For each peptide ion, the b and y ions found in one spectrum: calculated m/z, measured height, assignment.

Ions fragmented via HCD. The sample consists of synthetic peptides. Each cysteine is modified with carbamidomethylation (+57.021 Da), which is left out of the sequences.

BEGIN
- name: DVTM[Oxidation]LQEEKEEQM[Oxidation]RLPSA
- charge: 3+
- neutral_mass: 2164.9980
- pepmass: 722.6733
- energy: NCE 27
m/z & intensity (%) & Annotation \\
177.087 & 4 & y2 \\
215.103 & 44 & b2 \\
274.140 & 47 & y3 \\
316.150 & 19 & b3 \\
387.224 & 3 & y4 \\
463.186 & 17 & b4 \\
543.325 & 7 & y5 \\
576.270 & 12 & b5 \\
602.803 & 10 & y10^2+ \\
610.279 & 2 & b10^2+ \\
667.324 & 16 & y11^2+ \\
690.360 & 22 & y6 \\
704.328 & 16 & b6 \\
731.846 & 35 & y12^2+ \\
795.875 & 59 & y13^2+ \\
818.419 & 13 & y7 \\
852.417 & 100 & y14^2+ \\
890.398 & 8 & b14^2+ \\
925.935 & 41 & y15^2+ \\
946.940 & 20 & b15^2+ \\
947.461 & 25 & y8 \\
976.459 & 99 & y16^2+ \\
1076.504 & 5 & y9 \\
END

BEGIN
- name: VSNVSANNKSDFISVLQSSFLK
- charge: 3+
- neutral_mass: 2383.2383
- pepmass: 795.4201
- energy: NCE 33
m/z & intensity (%) & Annotation \\
147.113 & 31 & y1 \\
187.108 & 16 & b2 \\
204.136 & 9 & y3^2+ \\
260.197 & 17 & y2 \\
301.151 & 35 & b3 \\
400.219 & 10 & b4 \\
407.265 & 14 & y3 \\
494.297 & 27 & y4 \\
581.329 & 36 & y5 \\
709.388 & 45 & y6 \\
822.472 & 80 & y7 \\
914.469 & 11 & b9 \\
921.540 & 23 & y8 \\
993.021 & 25 & y18^2+ \\
1008.572 & 100 & y9 \\
1042.555 & 12 & y19^2+ \\
1116.528 & 20 & b11 \\
1121.656 & 20 & y10 \\
1143.092 & 12 & y21^2+ \\
1263.596 & 24 & b12 \\
1470.784 & 18 & y13 \\
END

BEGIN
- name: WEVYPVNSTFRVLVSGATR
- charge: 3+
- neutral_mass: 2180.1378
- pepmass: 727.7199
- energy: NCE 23
m/z & intensity (%) & Annotation \\
316.129 & 52 & b2 \\
404.225 & 1 & y4 \\
415.198 & 29 & b3 \\
479.793 & 1 & y9^2+ \\
491.257 & 2 & y5 \\
578.261 & 11 & b4 \\
590.326 & 3 & y6 \\
603.851 & 1 & y11^2+ \\
647.367 & 1 & y12^2+ \\
675.314 & 1 & b5 \\
690.341 & 1 & b11^2+ \\
703.410 & 1 & y7 \\
704.389 & 3 & y13^2+ \\
739.875 & 1 & b12^2+ \\
753.923 & 2 & y14^2+ \\
796.417 & 1 & b13^2+ \\
802.449 & 100 & y15^2+ \\
845.951 & 1 & b14^2+ \\
883.981 & 65 & y16^2+ \\
889.467 & 1 & b15^2+ \\
933.515 & 75 & y17^2+ \\
975.457 & 1 & b8 \\
998.037 & 11 & y18^2+ \\
END

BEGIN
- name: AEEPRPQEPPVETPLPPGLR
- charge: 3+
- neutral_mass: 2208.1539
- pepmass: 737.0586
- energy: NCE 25
m/z & intensity (%) & Annotation \\
175.119 & 2 & y1 \\
201.087 & 12 & b2 \\
270.169 & 23 & y5^2+ \\
326.711 & 1 & y6^2+ \\
330.130 & 6 & b3 \\
375.237 & 34 & y7^2+ \\
425.761 & 13 & y8^2+ \\
442.277 & 4 & y4 \\
469.222 & 2 & b8^2+ \\
517.749 & 13 & b9^2+ \\
539.330 & 52 & y5 \\
566.275 & 15 & b10^2+ \\
583.283 & 5 & b5 \\
588.343 & 3 & y11^2+ \\
615.809 & 20 & b11^2+ \\
636.869 & 50 & y12^2+ \\
652.414 & 6 & y6 \\
680.331 & 20 & b12^2+ \\
680.336 & 20 & b6 \\
730.854 & 42 & b13^2+ \\
749.467 & 100 & y7 \\
779.381 & 3 & b14^2+ \\
808.395 & 4 & b7 \\
813.946 & 1 & y15^2+ \\
835.923 & 7 & b15^2+ \\
850.515 & 21 & y8 \\
937.437 & 54 & b8 \\
940.523 & 9 & y17^2+ \\
979.557 & 19 & y9 \\
1005.044 & 4 & y18^2+ \\
1034.490 & 5 & b9 \\
1078.625 & 4 & y10 \\
1175.678 & 5 & y11 \\
1230.611 & 12 & b11 \\
1272.731 & 1 & y12 \\
1359.654 & 10 & b12 \\
1460.702 & 14 & b13 \\
1670.838 & 1 & b15 \\
END

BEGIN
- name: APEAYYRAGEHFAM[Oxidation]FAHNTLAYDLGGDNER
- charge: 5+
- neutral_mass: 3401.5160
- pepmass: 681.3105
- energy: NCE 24
m/z & intensity (%) & Annotation \\
169.097 & 3 & b2 \\
175.119 & 3 & y1 \\
267.119 & 1 & y4^2+ \\
295.630 & 5 & y5^2+ \\
298.140 & 2 & b3 \\
304.162 & 2 & y2 \\
324.141 & 18 & y6^2+ \\
369.177 & 1 & b4 \\
380.683 & 13 & y7^2+ \\
418.204 & 9 & y3 \\
438.196 & 1 & y8^2+ \\
464.883 & 1 & b12^3+ \\
519.728 & 2 & y9^2+ \\
533.231 & 9 & y4 \\
590.253 & 32 & y5 \\
647.274 & 100 & y6 \\
662.312 & 7 & y12^2+ \\
696.820 & 2 & b12^2+ \\
727.658 & 12 & b19^3+ \\
732.339 & 1 & b13^2+ \\
760.358 & 11 & y7 \\
765.353 & 15 & b20^3+ \\
765.680 & 21 & y20^3+ \\
789.032 & 36 & b21^3+ \\
843.387 & 4 & b22^3+ \\
875.385 & 5 & y8 \\
881.729 & 65 & b23^3+ \\
1148.016 & 3 & y20^2+ \\
1183.045 & 3 & b21^2+ \\
1322.090 & 2 & b23^2+ \\
END

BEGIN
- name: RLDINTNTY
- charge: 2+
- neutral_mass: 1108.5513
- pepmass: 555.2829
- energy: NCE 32
m/z & intensity (%) & Annotation \\
182.081 & 65 & y1 \\
270.192 & 7 & b2 \\
283.129 & 39 & y2 \\
306.677 & 3 & b5^2+ \\
357.201 & 6 & b6^2+ \\
385.219 & 73 & b3 \\
414.222 & 1 & b7^2+ \\
464.746 & 17 & b8^2+ \\
498.303 & 54 & b4 \\
612.346 & 100 & b5 \\
713.394 & 57 & b6 \\
827.437 & 94 & b7 \\
928.485 & 24 & b8 \\
END

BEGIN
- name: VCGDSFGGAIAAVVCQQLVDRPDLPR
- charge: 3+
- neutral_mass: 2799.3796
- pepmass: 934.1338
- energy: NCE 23
m/z & intensity (%) & Annotation \\
175.119 & 9 & y1 \\
260.106 & 42 & b2 \\
317.128 & 3 & b3 \\
377.222 & 9 & y6^2+ \\
385.256 & 13 & y3 \\
432.155 & 15 & b4 \\
519.187 & 8 & b5 \\
666.255 & 11 & b6 \\
798.420 & 6 & y13^2+ \\
847.954 & 10 & y14^2+ \\
883.473 & 17 & y15^2+ \\
918.991 & 34 & y16^2+ \\
975.533 & 25 & y17^2+ \\
1011.052 & 13 & y18^2+ \\
1039.562 & 29 & y19^2+ \\
1068.073 & 100 & y20^2+ \\
1141.607 & 33 & y21^2+ \\
1185.123 & 32 & y22^2+ \\
1208.573 & 6 & b23^2+ \\
1242.637 & 18 & y23^2+ \\
1271.148 & 76 & y24^2+ \\
END

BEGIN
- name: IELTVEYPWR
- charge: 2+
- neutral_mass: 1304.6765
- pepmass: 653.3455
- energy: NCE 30
m/z & intensity (%) & Annotation \\
175.119 & 6 & y1 \\
243.134 & 100 & b2 \\
356.218 & 12 & b3 \\
361.198 & 2 & y2 \\
457.266 & 7 & b4 \\
458.251 & 25 & y3 \\
532.282 & 1 & y8^2+ \\
621.314 & 46 & y4 \\
750.357 & 70 & y5 \\
849.425 & 55 & y6 \\
950.473 & 88 & y7 \\
1063.557 & 89 & y8 \\
1192.600 & 17 & y9 \\
END

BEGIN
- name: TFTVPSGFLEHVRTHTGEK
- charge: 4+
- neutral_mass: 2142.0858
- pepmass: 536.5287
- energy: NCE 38
m/z & intensity (%) & Annotation \\
147.113 & 68 & y1 \\
249.123 & 42 & b2 \\
276.155 & 9 & y2 \\
333.177 & 23 & y3 \\
350.171 & 12 & b3 \\
434.225 & 34 & y4 \\
504.264 & 8 & y13^3+ \\
532.783 & 23 & y9^2+ \\
533.274 & 16 & y14^3+ \\
565.625 & 25 & y15^3+ \\
597.305 & 23 & y10^2+ \\
604.313 & 8 & b16^3+ \\
653.847 & 39 & y11^2+ \\
672.331 & 12 & y6 \\
681.353 & 9 & y18^3+ \\
727.381 & 18 & y12^2+ \\
755.892 & 53 & y13^2+ \\
799.408 & 100 & y14^2+ \\
828.432 & 21 & y7 \\
837.414 & 7 & b8 \\
847.934 & 57 & y15^2+ \\
927.501 & 19 & y8 \\
1064.560 & 19 & y9 \\
1193.602 & 15 & y10 \\
1306.686 & 10 & y11 \\
END

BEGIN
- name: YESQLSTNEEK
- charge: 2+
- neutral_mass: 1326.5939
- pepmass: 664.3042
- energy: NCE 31
m/z & intensity (%) & Annotation \\
147.113 & 7 & y1 \\
276.155 & 9 & y2 \\
293.113 & 72 & b2 \\
380.145 & 11 & b3 \\
405.198 & 4 & y3 \\
508.204 & 6 & b4 \\
518.251 & 1 & y9^2+ \\
519.241 & 13 & y4 \\
620.289 & 19 & y5 \\
621.288 & 9 & b5 \\
707.321 & 83 & y6 \\
708.320 & 21 & b6 \\
820.405 & 65 & y7 \\
948.463 & 12 & y8 \\
1035.495 & 100 & y9 \\
1052.453 & 1 & b9 \\
1164.538 & 13 & y10 \\
END

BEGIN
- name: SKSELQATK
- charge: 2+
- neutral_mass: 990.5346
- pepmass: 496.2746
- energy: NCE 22
m/z & intensity (%) & Annotation \\
147.113 & 11 & y1 \\
216.134 & 53 & b2 \\
248.160 & 3 & y2 \\
303.166 & 3 & b3 \\
319.198 & 4 & y3 \\
432.209 & 2 & b4 \\
447.256 & 4 & y4 \\
452.759 & 8 & y8^2+ \\
545.293 & 3 & b5 \\
560.340 & 6 & y5 \\
673.352 & 3 & b6 \\
689.383 & 8 & y6 \\
744.389 & 2 & b7 \\
776.415 & 100 & y7 \\
845.436 & 8 & b8 \\
END

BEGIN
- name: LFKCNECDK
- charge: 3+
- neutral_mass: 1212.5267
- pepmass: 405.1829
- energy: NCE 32
m/z & intensity (%) & Annotation \\
147.113 & 19 & y1 \\
211.589 & 1 & y3^2+ \\
261.160 & 2 & b2 \\
262.140 & 14 & y2 \\
413.147 & 2 & y6^2+ \\
422.170 & 32 & y3 \\
477.194 & 44 & y7^2+ \\
549.285 & 3 & b4 \\
550.729 & 28 & y8^2+ \\
551.213 & 25 & y4 \\
665.256 & 23 & y5 \\
825.287 & 100 & y6 \\
953.382 & 7 & y7 \\
END